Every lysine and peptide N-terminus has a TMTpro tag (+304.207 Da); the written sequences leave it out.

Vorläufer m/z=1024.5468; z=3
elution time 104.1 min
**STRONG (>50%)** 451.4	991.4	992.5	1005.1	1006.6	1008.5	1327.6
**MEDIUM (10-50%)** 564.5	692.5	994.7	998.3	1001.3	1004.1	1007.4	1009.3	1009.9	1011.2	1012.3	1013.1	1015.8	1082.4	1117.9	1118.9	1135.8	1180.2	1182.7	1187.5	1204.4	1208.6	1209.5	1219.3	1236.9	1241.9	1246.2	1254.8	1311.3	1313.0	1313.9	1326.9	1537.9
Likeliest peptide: VSNGAGTMSVSLVADENPFAQGALK, probability 0.60
Fragment ions: 451.4 [y1] | 564.5 [y2] | 692.5 [y4] | 1008.5 [b18-H2O(2+)] | 1135.8 [y8] | 1208.6 [b10] | 1209.5 [b10+i] | 1219.3 [b22(2+)] | 1254.8 [b23(2+)] | 1311.3 [b24(2+)]

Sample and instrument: The sample derives from Homo sapiens. Experimental condition: strain: HEK293T; material: cultured cells; extract: AHA-labelled newly synthesized proteins, streptavidin enrichment. Digestion was done with trypsin. Acquired on Orbitrap Fusion Lumos with CID. The fragment scans are low resolution (about ±0.5 m/z).